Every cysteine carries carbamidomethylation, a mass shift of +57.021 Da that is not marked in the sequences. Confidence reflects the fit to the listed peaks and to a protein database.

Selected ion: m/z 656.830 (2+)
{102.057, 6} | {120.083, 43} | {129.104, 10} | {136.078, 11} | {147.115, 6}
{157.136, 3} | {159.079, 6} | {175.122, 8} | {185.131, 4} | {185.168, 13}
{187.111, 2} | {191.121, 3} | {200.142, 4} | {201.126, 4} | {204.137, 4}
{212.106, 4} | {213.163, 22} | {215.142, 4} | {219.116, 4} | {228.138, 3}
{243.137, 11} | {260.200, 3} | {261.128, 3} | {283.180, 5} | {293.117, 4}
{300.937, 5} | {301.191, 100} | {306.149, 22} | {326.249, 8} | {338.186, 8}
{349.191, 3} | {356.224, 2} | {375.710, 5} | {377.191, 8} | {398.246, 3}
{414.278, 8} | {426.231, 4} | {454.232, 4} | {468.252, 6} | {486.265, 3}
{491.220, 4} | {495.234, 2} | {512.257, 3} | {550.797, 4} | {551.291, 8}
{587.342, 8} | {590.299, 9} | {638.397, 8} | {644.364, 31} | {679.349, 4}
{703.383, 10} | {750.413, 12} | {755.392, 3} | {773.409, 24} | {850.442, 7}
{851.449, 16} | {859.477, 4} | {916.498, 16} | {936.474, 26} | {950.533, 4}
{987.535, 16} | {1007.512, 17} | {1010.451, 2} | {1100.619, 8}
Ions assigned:
175.122	y1
587.342	y5
644.364	y6
773.409	y7
936.474	y8
1007.512	y9
159.079	b2
306.149	b3
377.191	b4
755.392	y7-H2O
349.191	a4
102.057	E immonium
120.083	F immonium
136.078	Y immonium
Interpretation: TGFAYEGPIAMR
Est. probability: 99%
Modifications: none
Formula: C59H89N15O17S
Monoisotopic mass: 1311.6282 Da
Bonds covered: 7 of 11
Source protein: 1-deoxy-D-xylulose-5-phosphate synthase (dxs, A0A2X0QWQ0)
Position in protein: 431-442
Observed mass: 1311.645 Da
Residues the ladder does not order: T1-G2, P8-M11

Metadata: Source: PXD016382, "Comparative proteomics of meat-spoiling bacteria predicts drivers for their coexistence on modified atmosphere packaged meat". The sample: material: bacterial cells; medium: meat simulation medium; time: exponential growth phase. Proteins were digested with trypsin. For these measurements the instrument was Q Exactive HF-X and fragmentation was done by HCD.